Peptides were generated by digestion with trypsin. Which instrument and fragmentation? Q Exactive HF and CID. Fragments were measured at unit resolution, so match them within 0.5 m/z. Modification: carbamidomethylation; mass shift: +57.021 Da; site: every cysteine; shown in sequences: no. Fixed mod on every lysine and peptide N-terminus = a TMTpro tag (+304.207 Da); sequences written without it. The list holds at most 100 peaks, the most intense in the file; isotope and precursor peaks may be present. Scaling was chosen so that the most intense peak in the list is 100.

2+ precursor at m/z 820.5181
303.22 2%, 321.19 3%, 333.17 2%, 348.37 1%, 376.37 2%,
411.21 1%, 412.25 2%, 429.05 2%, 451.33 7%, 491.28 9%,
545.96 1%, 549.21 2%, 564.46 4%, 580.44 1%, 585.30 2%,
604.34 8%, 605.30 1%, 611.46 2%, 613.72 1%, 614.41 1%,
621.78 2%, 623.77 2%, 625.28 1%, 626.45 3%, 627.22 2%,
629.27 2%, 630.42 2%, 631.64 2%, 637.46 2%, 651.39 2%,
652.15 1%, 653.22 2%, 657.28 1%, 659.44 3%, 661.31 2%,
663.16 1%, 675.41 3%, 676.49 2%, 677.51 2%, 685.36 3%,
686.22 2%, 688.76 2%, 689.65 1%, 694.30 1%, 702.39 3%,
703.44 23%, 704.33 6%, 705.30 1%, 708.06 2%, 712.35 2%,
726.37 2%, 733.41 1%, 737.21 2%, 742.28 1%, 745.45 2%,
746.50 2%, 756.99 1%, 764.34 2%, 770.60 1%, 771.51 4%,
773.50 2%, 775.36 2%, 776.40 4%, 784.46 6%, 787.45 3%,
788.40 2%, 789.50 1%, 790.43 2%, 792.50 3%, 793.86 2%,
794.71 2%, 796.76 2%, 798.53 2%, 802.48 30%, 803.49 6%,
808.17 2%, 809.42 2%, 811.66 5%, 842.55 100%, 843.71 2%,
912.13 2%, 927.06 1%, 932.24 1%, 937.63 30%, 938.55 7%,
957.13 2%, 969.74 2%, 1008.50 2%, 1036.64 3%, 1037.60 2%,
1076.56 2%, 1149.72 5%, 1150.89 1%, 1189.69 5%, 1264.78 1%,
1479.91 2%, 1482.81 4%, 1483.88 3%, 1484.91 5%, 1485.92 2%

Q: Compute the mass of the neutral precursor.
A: Subtract 1.00728 from the m/z and multiply the result by 2: 1639.022 Da.

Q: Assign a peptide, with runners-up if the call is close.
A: ADLVPYLLK
Conf.: confident, 99%

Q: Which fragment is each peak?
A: 451.33 y1, 564.46 y2, 677.51 y3, 937.63 y5, 1036.64 y6, 1149.72 y7, 376.37 b1, 491.28 b2, 604.34 b3, 703.44 b4, 1189.69 b8, 659.44 y3-H2O, 685.36 b4-H2O, 675.41 a4, 811.66 parent-H2O++, 605.30 b3 isotope, 704.33 b4 isotope, 938.55 y5 isotope, 1037.60 y6 isotope, 1150.89 y7 isotope

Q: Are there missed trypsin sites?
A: No.